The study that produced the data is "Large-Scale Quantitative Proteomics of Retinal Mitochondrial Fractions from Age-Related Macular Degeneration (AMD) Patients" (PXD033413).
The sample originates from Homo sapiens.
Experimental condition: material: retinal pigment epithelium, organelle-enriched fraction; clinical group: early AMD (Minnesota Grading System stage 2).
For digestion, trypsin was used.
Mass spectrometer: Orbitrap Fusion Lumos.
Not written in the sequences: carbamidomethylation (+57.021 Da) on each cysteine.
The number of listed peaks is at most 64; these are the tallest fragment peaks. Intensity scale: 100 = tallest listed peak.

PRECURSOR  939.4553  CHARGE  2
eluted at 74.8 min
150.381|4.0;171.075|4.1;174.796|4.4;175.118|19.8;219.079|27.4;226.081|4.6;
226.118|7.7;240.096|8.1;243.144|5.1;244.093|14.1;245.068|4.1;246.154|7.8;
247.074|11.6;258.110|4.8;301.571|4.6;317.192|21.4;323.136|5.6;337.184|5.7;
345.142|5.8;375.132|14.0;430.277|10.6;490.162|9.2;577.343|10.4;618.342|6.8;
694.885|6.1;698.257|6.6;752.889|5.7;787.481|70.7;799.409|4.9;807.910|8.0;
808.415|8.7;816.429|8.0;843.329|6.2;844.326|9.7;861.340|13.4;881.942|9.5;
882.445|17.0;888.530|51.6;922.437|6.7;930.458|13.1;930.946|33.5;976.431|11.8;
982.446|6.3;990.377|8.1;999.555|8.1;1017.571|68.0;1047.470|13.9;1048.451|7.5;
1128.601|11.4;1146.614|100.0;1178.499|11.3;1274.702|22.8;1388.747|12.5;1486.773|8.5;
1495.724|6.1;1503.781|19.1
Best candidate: DMQDNKEETPLFLAAR (secure)
Mods: none; Calculated mass: 1876.8989 Da; Protein: Neurogenic locus notch homolog protein 2 (NOTCH2, Q04721); Organism: Homo sapiens; Precursor neutral mass: 1876.896 Da; Residues the ladder does not order: P10-L11
Annotated peaks:
150.381|4.0 "none";171.075|4.1 "none";174.796|4.4 "none";175.118|19.8 "y1";219.079|27.4 "a2";226.081|4.6 "none";
226.118|7.7 "none";240.096|8.1 "none";243.144|5.1 "int(NK)";244.093|14.1 "int(QD)";245.068|4.1 "none";246.154|7.8 "y2";
247.074|11.6 "b2";258.110|4.8 "none";301.571|4.6 "none";317.192|21.4 "y3";323.136|5.6 "none";337.184|5.7 "none";
345.142|5.8 "none";375.132|14.0 "b3";430.277|10.6 "y4";490.162|9.2 "b4";577.343|10.4 "y5";618.342|6.8 "none";
694.885|6.1 "y12(2+)";698.257|6.6 "none";752.889|5.7 "none";787.481|70.7 "y7";799.409|4.9 "none";807.910|8.0 "y14-NH3(2+)";
808.415|8.7 "y14-NH3(2+) isotope";816.429|8.0 "y14(2+)";843.329|6.2 "b7-H2O";844.326|9.7 "none";861.340|13.4 "b7";881.942|9.5 "y15(2+)";
882.445|17.0 "y15(2+) isotope";888.530|51.6 "y8";922.437|6.7 "none";930.458|13.1 "p-H2O(2+)";930.946|33.5 "p-NH3(2+)";976.431|11.8 "none";
982.446|6.3 "none";990.377|8.1 "b8";999.555|8.1 "y9-H2O";1017.571|68.0 "y9";1047.470|13.9 "none";1048.451|7.5 "none";
1128.601|11.4 "y10-H2O";1146.614|100.0 "y10";1178.499|11.3 "none";1274.702|22.8 "y11";1388.747|12.5 "y12";1486.773|8.5 "none";
1495.724|6.1 "none";1503.781|19.1 "y13"